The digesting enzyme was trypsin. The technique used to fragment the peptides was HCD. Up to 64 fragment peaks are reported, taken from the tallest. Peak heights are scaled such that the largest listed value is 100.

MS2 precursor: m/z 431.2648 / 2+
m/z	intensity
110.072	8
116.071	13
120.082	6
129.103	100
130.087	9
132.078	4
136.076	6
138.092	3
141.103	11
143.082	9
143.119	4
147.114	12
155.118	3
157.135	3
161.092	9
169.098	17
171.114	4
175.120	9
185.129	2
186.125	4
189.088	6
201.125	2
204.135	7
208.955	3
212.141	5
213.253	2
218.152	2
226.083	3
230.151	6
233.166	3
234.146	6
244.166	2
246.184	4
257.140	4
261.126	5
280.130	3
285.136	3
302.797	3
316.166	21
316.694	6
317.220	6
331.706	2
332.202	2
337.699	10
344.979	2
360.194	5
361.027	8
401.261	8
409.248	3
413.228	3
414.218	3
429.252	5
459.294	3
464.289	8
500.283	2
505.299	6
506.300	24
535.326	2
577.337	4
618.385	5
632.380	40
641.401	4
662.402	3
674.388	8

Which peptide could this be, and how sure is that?
TKPAFIGK - very strong, 99%

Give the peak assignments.
Imm-F = 120.08, y1-H2O = 129.10, y1-NH3 = 130.09, y1 = 147.11, y2-H2O = 186.13, y2 = 204.14, b2-H2O = 212.14, b2 = 230.15, int. PAF = 316.17, y6^2 = 316.69, y3 = 317.22, int. PAFI = 429.25, y4 = 464.29, y5 = 535.33, y6 = 632.38

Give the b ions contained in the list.
b2.

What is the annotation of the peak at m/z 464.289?
For m/z 464.289, the assignment is y4: the last 4 residues (FIGK), charge 1+.